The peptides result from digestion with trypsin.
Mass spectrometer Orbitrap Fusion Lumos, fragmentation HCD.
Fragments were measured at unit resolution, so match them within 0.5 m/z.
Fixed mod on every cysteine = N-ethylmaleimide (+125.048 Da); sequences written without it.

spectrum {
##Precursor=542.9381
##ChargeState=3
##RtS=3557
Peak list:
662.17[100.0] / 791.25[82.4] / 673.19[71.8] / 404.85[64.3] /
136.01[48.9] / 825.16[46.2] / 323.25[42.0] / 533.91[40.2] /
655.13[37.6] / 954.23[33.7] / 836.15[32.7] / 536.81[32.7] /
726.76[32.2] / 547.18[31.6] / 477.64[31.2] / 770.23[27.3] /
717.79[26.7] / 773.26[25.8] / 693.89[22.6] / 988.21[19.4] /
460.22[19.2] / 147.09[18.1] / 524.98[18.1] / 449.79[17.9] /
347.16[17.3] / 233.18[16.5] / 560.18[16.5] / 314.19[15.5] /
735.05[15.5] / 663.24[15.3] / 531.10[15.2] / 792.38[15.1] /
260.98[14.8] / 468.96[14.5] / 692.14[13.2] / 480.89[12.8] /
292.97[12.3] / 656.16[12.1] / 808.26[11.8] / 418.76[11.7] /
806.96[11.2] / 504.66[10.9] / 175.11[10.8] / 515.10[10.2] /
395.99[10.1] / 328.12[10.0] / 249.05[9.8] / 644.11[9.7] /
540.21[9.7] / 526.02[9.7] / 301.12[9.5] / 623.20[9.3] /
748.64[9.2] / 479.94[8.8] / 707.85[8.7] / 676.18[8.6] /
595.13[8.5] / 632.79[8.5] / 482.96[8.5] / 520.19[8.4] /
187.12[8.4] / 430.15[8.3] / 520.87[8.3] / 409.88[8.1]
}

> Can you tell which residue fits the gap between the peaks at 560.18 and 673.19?
Difference 113.01, in line with leucine or isoleucine (L/I) (residue mass 113.08).

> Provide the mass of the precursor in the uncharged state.
1625.792 Da; that is (m/z − 1.00728) times 3.

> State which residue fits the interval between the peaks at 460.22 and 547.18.
A residue mass of 87.03, that of serine (S), matches the observed gap of 86.96.

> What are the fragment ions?
147.09 (y1+ +K) | 347.16 (y3+ +SL) | 460.22 (y4+ +L) | 547.18 (y5+ +S) | 662.17 (y6+ +D) | 791.25 (y7+ +E) | 395.99 (y7++) | 954.23 (y8+ +Y) | 477.64 (y8++) | 533.91 (y9++ +L) | 726.76 (y12++ +FHT) | 770.23 (y13++ +S) | 175.11 (b2+ +SS) | 560.18 (b5+ +FHT) | 673.19 (b6+ +L) | 836.15 (b7+ +Y) | 418.76 (b7++) | 482.96 (b8++ +E) | 655.13 (b6-H2O+) | 536.81 (prec-H2O+++) | 136.01 (immonium Y) | 656.16 (b6-H2O+ M+1) | 663.24 (y6+ M+1) | 792.38 (y7+ M+1)

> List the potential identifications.
SSFHTLYEDSLSLK
Conf.: confident

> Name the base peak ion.
The peak at m/z 662.17 belongs to y6+, i.e. the last 6 residues (DSLSLK), charge 1+.

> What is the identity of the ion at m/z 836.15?
It is b7+ at m/z 836.15: the first 7 residues (SSFHTLY), charge 1+.